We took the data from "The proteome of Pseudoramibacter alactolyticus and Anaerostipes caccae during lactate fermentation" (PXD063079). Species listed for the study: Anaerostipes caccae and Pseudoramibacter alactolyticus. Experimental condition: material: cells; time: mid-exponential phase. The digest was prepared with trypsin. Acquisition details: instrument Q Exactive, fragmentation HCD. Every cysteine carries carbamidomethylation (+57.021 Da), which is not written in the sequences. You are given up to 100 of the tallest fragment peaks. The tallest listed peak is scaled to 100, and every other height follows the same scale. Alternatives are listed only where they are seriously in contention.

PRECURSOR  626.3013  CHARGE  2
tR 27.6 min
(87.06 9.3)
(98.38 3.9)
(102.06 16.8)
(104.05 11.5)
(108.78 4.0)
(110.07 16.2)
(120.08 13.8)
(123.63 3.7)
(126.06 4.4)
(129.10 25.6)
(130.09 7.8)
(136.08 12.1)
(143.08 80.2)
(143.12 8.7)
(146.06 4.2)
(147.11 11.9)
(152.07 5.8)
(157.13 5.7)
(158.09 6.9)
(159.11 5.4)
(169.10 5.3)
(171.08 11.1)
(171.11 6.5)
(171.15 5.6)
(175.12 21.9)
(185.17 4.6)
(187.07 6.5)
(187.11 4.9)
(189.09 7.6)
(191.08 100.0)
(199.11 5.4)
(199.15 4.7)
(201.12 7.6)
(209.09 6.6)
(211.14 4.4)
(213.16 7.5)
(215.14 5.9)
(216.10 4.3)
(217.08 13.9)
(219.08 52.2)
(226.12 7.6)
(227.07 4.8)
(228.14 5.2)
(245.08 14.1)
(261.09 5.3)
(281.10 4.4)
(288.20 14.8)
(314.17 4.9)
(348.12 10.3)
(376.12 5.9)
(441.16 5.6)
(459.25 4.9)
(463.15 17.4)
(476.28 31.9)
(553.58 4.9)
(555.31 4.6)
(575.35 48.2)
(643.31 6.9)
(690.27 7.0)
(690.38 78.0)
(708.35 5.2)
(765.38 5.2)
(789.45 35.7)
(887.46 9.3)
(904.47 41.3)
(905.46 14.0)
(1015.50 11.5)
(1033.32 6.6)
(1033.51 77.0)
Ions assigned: 175.12 is y1, 288.20 is y2, 476.28 is y4, 575.35 is y5, 690.38 is y6, 789.45 is y7, 904.47 is y8, 1033.51 is y9, 219.08 is b2, 348.12 is b3, 463.15 is b4, 158.09 is y1-NH3, 459.25 is y4-NH3, 1015.50 is y9-H2O, 191.08 is a2, 159.11 is internal-VS-CO, 169.10 is internal-VS-H2O, 171.08 is internal-ST-H2O, 187.11 is internal-VS, 189.09 is internal-ST, 215.14 is internal-TL, 217.08 is internal-ED-CO, 227.07 is internal-ED-H2O, 245.08 is internal-ED, 261.09 is internal-ME, 376.12 is internal-MED, 102.06 is immonium E, 104.05 is immonium M
Best candidate: SMEDVDVSTLR (prob. 99%)
PTMs: none | Precursor mass error: +5.4 ppm | Share of listed intensity explained: 64% | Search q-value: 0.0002 | Measured neutral mass: 1250.588 Da